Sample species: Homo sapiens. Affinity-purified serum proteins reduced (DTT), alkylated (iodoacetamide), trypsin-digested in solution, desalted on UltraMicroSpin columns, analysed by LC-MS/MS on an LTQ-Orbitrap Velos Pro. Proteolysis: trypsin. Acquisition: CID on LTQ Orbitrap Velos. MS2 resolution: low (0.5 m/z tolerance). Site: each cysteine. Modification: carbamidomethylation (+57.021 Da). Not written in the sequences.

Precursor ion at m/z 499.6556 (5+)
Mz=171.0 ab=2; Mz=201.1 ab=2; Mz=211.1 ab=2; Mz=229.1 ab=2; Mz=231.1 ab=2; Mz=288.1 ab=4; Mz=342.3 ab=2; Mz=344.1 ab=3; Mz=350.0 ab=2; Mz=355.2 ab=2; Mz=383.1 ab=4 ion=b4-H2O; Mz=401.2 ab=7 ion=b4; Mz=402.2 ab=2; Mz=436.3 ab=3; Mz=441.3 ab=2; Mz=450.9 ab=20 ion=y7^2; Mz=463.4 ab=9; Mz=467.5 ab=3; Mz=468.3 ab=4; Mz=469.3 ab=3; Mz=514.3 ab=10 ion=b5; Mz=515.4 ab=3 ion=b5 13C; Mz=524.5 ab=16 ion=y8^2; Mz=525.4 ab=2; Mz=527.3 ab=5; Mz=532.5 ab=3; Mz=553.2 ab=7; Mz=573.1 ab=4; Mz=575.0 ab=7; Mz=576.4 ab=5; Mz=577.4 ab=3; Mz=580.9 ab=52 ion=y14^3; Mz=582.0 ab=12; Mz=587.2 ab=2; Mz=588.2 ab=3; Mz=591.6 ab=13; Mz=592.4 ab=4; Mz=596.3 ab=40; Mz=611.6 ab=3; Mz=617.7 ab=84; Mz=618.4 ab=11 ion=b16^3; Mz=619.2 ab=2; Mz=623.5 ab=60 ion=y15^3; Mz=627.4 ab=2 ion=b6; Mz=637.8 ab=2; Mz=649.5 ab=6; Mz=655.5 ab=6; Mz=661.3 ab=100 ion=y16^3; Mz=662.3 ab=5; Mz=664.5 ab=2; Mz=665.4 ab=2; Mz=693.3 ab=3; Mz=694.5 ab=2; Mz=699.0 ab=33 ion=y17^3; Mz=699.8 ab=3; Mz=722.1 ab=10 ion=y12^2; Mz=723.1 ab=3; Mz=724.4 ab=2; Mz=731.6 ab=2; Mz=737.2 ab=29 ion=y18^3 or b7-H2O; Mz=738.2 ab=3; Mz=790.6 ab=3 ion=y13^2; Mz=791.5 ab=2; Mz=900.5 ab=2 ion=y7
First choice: LGDDLLQCHPAVKFPCGRPWK, probability 99%
Modified residues: only the fixed ones
Formula: C112H172N32O29S2
Share of listed intensity explained: 56%
Backbone bonds with an ion: 9 of 20
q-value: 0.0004
Taxon: Homo sapiens
Residues whose order the peaks leave open: L1-D4, P10-K13, P15-C16, G17-K21